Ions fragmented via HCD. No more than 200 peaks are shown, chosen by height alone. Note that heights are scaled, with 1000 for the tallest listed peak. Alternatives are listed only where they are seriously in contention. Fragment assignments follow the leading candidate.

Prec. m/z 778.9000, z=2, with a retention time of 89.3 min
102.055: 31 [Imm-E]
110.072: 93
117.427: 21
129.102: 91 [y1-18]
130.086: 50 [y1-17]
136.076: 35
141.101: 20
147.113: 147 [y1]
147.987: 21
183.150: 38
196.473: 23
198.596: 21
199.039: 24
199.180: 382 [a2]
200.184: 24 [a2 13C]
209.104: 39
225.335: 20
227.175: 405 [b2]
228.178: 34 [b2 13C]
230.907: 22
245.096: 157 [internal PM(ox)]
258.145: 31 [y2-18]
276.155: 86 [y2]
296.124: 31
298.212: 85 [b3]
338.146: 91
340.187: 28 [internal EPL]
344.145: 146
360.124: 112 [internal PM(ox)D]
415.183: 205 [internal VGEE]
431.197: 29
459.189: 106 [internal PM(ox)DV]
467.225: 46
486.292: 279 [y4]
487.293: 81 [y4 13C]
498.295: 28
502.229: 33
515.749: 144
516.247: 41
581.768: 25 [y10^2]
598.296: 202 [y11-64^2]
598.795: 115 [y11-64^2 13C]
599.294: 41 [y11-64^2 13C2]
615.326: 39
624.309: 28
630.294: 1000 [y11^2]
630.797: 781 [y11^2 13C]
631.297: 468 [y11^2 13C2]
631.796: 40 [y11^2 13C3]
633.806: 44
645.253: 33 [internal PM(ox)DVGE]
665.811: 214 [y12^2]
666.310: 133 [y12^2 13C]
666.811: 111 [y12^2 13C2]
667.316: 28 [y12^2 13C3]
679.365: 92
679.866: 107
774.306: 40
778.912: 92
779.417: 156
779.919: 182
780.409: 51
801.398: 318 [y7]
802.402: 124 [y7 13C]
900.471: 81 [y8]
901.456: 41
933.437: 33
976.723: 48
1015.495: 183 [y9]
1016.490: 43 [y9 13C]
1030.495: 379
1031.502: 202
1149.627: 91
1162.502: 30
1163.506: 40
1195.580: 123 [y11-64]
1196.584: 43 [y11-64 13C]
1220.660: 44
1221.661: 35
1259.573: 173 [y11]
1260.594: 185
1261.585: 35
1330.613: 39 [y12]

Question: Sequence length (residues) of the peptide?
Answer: The peptide is 14 residues long.

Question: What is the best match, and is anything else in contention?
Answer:
1. LLAPM(ox)DVGEEPLEK 99%

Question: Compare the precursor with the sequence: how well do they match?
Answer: We calculate m/z 778.8975, so the error is +3.3 ppm.

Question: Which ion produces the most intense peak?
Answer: That peak, m/z 630.294, is y11^2: the last 11 residues (PMDVGEEPLEK), charge 2+.

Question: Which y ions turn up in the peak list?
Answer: y1, y2, y4, y7, y8, y9, y10, y11 and y12.

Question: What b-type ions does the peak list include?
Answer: b2 and b3.